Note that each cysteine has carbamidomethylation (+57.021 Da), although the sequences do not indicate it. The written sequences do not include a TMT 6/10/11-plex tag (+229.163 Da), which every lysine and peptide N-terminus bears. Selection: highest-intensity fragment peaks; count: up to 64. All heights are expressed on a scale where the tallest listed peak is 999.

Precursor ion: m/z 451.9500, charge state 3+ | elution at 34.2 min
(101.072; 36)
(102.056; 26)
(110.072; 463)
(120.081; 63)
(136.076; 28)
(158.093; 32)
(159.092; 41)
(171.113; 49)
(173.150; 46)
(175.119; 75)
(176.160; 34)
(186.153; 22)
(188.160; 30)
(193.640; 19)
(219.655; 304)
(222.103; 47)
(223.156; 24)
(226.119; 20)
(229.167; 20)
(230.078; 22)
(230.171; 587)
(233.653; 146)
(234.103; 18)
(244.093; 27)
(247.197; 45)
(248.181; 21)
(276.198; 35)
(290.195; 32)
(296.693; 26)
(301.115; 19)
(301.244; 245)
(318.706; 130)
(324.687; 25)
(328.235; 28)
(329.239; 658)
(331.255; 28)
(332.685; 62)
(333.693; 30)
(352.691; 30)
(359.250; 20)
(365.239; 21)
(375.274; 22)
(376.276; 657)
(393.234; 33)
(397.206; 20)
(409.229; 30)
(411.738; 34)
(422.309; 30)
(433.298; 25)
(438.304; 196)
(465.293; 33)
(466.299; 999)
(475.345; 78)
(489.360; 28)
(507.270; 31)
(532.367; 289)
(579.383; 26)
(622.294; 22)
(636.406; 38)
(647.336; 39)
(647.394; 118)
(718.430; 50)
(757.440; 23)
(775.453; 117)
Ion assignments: 110.07: imm. H | 171.11: int IG | 230.17: tag ion | 233.65: b2^2+ | 244.09: int GAD | 290.20: b3^2+ | 301.12: int GADG | 301.24: a1 | 318.71: b4^2+ | 329.24: b1 | 359.25: y1-NH3 | 376.28: y1 | 411.74: b6^2+ | 438.30: a2 | 466.30: b2 | 475.35: y2 | 532.37: y3 | 579.38: b3 | 636.41: b4 | 647.39: y4 | 718.43: y5 | 757.44: y6-H2O | 775.45: y6
Possible sequences:
  VHIGADGVK: secure, 99%
PTMs: only the fixed ones
Formula: C55[13C]8H106N14[15N]2O16
Precursor error: +7.4 ppm
Intensity explained: 76%
Bond coverage: 8 of 8
Source protein: AHNAK nucleoprotein (Ahnak, E9Q616)
Species: Mus musculus
Observed mass: 1352.828 Da

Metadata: Sampled organism(s): Mus musculus. Experimental condition: material: skeletal muscle. Enzyme: trypsin. Spectra from Q Exactive HF.